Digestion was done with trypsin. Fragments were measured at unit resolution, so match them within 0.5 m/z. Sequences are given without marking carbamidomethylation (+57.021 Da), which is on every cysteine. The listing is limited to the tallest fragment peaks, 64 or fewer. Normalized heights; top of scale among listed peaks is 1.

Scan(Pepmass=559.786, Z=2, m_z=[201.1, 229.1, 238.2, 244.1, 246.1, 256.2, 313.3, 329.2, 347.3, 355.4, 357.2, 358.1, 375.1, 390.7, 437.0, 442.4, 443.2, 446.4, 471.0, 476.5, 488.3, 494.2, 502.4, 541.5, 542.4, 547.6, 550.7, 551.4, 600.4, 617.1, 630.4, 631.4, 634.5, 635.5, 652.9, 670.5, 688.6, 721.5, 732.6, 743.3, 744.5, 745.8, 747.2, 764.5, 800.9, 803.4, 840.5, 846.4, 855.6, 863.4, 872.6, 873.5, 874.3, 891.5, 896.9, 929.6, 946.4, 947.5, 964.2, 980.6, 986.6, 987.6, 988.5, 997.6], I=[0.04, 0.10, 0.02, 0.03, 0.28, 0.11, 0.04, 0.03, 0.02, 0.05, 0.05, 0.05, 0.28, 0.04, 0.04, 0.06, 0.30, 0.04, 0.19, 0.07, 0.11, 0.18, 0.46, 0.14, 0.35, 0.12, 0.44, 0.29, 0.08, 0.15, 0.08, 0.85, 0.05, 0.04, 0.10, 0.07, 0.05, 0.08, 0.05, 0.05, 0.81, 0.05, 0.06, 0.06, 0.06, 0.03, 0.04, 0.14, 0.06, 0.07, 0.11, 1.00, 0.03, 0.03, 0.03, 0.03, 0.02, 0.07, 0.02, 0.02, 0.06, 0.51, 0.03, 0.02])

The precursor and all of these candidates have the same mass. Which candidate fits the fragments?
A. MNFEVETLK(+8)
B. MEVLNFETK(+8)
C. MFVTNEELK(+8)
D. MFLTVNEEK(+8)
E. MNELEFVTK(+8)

Best fit: E

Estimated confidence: very strong, 99%
Peak identities: 229.1 is b2-NH3, 238.2 is y2-H2O, 246.1 is b2, 256.2 is y2, 347.3 is a3, 355.4 is y3, 357.2 is b3-H2O, 375.1 is b3, 488.3 is b4, 494.2 is y8++, 502.4 is y4, 550.7 is precursor-H2O++, 600.4 is b5-NH3, 631.4 is y5, 744.5 is y6, 764.5 is b6, 846.4 is b7-NH3, 855.6 is y7-H2O, 863.4 is b7, 873.5 is y7, 946.4 is b8-H2O, 947.5 is b8-NH3, 987.6 is y8, 988.5 is y8 M+1